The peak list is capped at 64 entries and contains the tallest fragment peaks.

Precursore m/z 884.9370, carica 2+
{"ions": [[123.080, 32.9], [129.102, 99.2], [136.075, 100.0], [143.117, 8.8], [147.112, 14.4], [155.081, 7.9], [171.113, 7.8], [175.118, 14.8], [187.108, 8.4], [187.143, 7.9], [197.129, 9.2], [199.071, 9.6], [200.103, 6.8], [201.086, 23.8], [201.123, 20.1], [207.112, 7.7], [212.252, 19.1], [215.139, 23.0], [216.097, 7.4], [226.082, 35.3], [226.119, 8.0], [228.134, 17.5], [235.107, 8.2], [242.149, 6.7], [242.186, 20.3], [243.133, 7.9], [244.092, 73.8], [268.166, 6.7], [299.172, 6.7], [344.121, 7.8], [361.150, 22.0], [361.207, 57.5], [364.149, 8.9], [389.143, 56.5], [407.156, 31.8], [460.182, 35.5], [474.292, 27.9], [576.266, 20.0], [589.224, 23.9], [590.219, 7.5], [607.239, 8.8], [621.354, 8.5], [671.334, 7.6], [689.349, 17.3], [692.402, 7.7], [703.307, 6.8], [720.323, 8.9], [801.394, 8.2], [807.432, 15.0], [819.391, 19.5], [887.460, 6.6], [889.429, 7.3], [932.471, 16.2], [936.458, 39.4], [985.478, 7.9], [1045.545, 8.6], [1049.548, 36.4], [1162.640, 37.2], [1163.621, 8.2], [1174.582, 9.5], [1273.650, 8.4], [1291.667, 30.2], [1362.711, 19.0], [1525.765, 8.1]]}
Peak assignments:
361.207: y3
474.292: y4
621.354: y5
692.402: y6
807.432: y7
936.458: y8
1049.548: y9
1162.640: y10
1291.667: y11
1362.711: y12
1525.765: y13
244.092: b2
407.156: b3
607.239: b5
720.323: b6
1273.650: y11-H2O
226.082: b2-H2O
389.143: b3-H2O
460.182: b4-H2O
589.224: b5-H2O
590.219: b5-NH3
703.307: b6-NH3
216.097: a2
201.086: internal AE
207.112: internal YA-CO
215.139: internal EL-CO
235.107: internal YA
242.186: internal LK
243.133: internal EL
364.149: internal YAE
136.075: immonium Y
Rank 1: ENYAELLEDAFLKN[Deamidated]V
Probability: 99%
Molecular formula: C80H121N17O28 | Mass error: +1.6 ppm | Bond coverage: 11 of 14 | Measured neutral mass: 1767.859 Da | Order not shown by the fragments: E1-N2, K13-V15

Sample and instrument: This one is from Homo sapiens. Note that fragmentation was by HCD.